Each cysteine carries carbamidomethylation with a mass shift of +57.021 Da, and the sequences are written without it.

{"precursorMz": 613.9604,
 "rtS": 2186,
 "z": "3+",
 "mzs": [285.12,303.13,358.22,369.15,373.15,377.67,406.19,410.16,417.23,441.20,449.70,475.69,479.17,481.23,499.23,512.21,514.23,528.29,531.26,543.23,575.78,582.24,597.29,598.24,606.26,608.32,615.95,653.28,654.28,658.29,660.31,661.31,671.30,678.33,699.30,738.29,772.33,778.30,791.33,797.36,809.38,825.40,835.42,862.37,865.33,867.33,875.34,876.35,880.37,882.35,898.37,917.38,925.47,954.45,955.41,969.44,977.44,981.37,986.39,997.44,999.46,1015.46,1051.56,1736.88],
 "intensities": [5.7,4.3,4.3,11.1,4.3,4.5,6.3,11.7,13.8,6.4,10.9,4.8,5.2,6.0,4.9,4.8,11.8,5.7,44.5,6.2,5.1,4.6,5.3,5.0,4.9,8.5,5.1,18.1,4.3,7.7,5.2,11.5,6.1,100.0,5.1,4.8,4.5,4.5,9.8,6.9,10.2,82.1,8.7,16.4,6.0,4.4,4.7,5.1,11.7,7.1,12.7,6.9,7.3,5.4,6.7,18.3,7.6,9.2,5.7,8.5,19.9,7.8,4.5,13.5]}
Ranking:
#1 QAWNNGTGSVFFNGANR (90%)
Modifications: none
Elemental formula: C80H114N26O25
Monoisotopic mass: 1838.8448 Da
Error: +7.9 ppm
Bonds covered: 6 of 16
Taxon: Flavobacterium johnsoniae
Observed mass: 1838.859 Da
Specificity: one end was not made by the enzyme
Order not fixed by the main ion series: Q1-G6, G8-V10, G14-R17
Marked peaks: 303.13 internal GTGS, 369.15 b(3)-NH3, 417.23 y(4), 531.26 y(5), 653.28 b(6)-H2O, 661.31 y(6)-NH3, 671.30 b(6), 678.33 y(6), 772.33 b(7), 825.40 y(7), 997.44 b(10)-H2O, 1015.46 b(10)

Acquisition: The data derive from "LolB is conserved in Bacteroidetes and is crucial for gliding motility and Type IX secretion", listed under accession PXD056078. The sample analysed here came from Flavobacterium johnsoniae. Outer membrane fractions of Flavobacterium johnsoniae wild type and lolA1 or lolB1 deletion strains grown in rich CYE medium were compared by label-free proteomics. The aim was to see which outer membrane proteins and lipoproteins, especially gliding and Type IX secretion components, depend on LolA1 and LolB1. The protease here was trypsin. Instrument of acquisition: timsTOF Pro.